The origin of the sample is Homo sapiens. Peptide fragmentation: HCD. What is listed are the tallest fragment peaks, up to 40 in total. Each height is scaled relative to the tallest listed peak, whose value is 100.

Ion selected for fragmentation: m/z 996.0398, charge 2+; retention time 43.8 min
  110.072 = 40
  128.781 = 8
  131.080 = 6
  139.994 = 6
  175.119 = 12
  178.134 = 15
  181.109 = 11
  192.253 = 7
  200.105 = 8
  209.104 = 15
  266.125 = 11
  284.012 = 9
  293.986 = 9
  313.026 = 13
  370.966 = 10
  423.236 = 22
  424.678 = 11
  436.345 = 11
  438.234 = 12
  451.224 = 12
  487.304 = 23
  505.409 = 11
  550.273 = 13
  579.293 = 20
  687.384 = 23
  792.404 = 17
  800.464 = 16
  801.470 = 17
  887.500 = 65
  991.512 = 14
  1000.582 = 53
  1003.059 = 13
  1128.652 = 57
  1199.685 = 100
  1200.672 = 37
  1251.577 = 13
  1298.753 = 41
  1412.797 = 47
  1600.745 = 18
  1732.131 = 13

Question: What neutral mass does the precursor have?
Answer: 1990.065 Da, where the mass equals 2 times (m/z − 1.00728).

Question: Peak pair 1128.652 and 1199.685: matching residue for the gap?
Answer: The peaks are 71.033 apart, matching alanine (A) with residue mass 71.037.

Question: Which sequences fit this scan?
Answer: LEAHQNVAQLSLAEAQLR
Match confidence: near certain
Close rivals: nothing close

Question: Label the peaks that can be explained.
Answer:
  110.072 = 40 Imm-H
  128.781 = 8 ?
  131.080 = 6 ?
  139.994 = 6 ?
  175.119 = 12 y1
  178.134 = 15 ?
  181.109 = 11 int(AH-CO)
  192.253 = 7 ?
  200.105 = 8 int(AQ)
  209.104 = 15 int(AH)
  266.125 = 11 int(HQ)
  284.012 = 9 ?
  293.986 = 9 ?
  313.026 = 13 ?
  370.966 = 10 ?
  423.236 = 22 ?
  424.678 = 11 ?
  436.345 = 11 ?
  438.234 = 12 ?
  451.224 = 12 ?
  487.304 = 23 y4
  505.409 = 11 ?
  550.273 = 13 ?
  579.293 = 20 b5
  687.384 = 23 y6
  792.404 = 17 b7
  800.464 = 16 y7
  801.470 = 17 ?
  887.500 = 65 y8
  991.512 = 14 b9
  1000.582 = 53 y9
  1003.059 = 13 ?
  1128.652 = 57 y10
  1199.685 = 100 y11
  1200.672 = 37 ?
  1251.577 = 13 ?
  1298.753 = 41 y12
  1412.797 = 47 y13
  1600.745 = 18 ?
  1732.131 = 13 ?

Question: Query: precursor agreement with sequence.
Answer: The m/z calculates to 996.0371, so the error is +2.7 ppm.

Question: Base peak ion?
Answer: m/z 1199.685 is identified as y11, representing the last 11 residues (AQLSLAEAQLR), charge 1+.

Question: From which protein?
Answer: Fermitin family homolog 3 (FERMT3, Q86UX7), residues 525 to 542.

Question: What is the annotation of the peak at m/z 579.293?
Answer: m/z 579.293 represents b5, namely the first 5 residues (LEAHQ), charge 1+.